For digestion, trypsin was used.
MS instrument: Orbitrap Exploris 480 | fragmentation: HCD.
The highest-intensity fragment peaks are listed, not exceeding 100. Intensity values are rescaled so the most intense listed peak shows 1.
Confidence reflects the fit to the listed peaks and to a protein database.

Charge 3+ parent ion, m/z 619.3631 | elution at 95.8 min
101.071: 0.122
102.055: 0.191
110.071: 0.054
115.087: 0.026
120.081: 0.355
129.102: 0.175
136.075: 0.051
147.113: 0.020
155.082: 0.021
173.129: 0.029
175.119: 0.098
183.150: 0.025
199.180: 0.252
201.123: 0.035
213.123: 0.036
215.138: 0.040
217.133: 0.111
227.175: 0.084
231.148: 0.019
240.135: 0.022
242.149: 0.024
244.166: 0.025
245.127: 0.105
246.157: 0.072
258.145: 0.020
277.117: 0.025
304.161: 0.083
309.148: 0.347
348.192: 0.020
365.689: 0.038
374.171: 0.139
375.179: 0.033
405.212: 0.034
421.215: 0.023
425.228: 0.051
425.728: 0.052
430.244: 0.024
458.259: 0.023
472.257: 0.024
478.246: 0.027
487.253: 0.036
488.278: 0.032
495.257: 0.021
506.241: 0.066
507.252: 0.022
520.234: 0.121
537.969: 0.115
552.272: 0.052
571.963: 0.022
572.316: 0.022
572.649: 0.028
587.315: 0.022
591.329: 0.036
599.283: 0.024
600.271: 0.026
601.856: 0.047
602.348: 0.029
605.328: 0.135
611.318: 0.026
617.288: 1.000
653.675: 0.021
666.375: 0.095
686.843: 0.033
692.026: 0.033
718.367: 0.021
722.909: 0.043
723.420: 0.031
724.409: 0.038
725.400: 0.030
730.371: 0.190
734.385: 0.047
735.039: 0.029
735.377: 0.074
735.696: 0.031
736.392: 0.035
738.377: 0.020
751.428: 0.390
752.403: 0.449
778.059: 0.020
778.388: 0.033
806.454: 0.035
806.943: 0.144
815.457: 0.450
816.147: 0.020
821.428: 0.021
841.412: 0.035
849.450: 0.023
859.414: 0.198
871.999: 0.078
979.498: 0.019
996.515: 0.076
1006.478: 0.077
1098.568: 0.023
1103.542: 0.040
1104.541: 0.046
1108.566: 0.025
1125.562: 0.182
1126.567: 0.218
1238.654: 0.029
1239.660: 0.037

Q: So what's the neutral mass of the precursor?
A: Neutral mass: 1855.067 Da; formula: (m/z − 1.00728) × 3.

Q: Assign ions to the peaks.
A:
mz,ion
175.119,y1+ +R
246.157,y2+ +A
488.278,y4+ +LE
601.856,y10++
666.375,y11++ +E
751.428,y13++ +GI
815.457,y14++ +Q
871.999,y15++ +L
227.175,b2+ +LL
806.454,y14-H2O++
806.943,y14-NH3++
199.180,a2+
101.071,Q immonium
102.055,E immonium
120.081,F immonium

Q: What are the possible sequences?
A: LLQGIENFRLAILEAR (prob. 99%)
Another precursor seems to contribute: KESLFFPFELPSEER [z=3] - b2+ 258.145, y2+ 304.161, b4+ 458.259, y4+ 520.234, b5+ 605.328, y5+ 617.288, y6+ 730.371, b7+ 849.450, y7+ 859.414, b8+ 996.515, y8+ 1006.478, y9+ 1103.542, b9+ 1125.562